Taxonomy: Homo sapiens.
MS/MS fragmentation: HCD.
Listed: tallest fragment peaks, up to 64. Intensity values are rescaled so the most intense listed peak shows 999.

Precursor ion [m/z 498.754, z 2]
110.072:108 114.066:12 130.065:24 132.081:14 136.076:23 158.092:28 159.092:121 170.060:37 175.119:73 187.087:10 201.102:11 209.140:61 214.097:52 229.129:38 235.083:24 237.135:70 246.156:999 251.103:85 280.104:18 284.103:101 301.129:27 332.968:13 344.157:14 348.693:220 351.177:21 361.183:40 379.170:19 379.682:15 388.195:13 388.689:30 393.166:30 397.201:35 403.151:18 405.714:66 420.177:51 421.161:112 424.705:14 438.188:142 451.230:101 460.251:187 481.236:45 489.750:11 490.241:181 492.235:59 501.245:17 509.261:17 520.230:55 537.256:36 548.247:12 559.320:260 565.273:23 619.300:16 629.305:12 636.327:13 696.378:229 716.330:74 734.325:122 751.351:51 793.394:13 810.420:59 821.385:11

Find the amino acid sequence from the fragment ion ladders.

The precursor, m/z 498.754 with charge state 2+, has neutral mass 995.493 Da.

y series, C-terminal end first, starting from the mass of water plus a proton (19.018):
y1 175.119: +156.101 = R
y2 246.156: +71.037 = A
y3 361.183: +115.027 = D
y4 460.251: +99.068 = V
y5 559.320: +99.069 = V
y6 696.378: +137.058 = H
y7 810.420: +114.042 = N
Step from the last y ion to MH+: 186.08 = W

The b ions, taken from the N-terminus, build up from a proton (1.007):
b2 301.129: +300.122 = a mass that would fit H + Y, or N + W
b3 438.188: +137.059 = H
b4 537.256: +99.068 = V
b5 636.327: +99.071 = V
b6 751.351: +115.024 = D
Difference between MH+ less water and the last b ion: 227.14 = a mass that would fit A + R, or L/I + N, or Q + V

The peptide matched here is WNHVVDAR; its mass is calculated as 995.494 Da.

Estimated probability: 0.99
What each peak is:
imm(H): 110.072
y1-NH3: 158.092
imm(W): 159.092
y1: 175.119
int HV-CO: 209.140
y2-NH3: 229.129
int HV: 237.135
y2: 246.156
b2-NH3: 284.103
b2: 301.129
y3-NH3: 344.157
y6++: 348.693
int NHV: 351.177
y3: 361.183
y7-NH3++: 397.201
y7++: 405.714
b3-H2O: 420.177
b3-NH3: 421.161
b3: 438.188
int HVVD: 451.230
y4: 460.251
p-H2O++: 489.750
p-NH3++: 490.241
a4: 509.261
b4-NH3: 520.230
b4: 537.256
y5: 559.320
b5-NH3: 619.300
b5: 636.327
y6: 696.378
b6-NH3: 734.325
b6: 751.351
y7-NH3: 793.394
y7: 810.420